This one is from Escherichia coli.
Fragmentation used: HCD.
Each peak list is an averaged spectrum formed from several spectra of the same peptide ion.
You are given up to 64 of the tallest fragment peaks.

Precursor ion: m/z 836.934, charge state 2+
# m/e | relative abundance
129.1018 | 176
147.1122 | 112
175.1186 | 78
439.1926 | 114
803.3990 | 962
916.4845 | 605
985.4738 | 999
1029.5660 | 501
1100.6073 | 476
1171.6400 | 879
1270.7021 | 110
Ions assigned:
129.1018 → y1-H2O+
147.1122 → y1+
803.3990 → y8+
916.4845 → y9+
1029.5660 → y10+
1100.6073 → y11+
1171.6400 → y12+
1270.7021 → y13+
Candidate peptides:
1) GSGNSVAALLGNSNGNLK (fairly high)
PTMs: none
Formula: C68H117N23O26
Calculated monoisotopic mass: 1671.8540 Da
Intensity explained: 76%
From protein: AsmA family protein YhjG (yhjG, P37645)
Residues: 511-528
Species: Escherichia coli
Residues the ladder does not order: G1-S5, G11-L17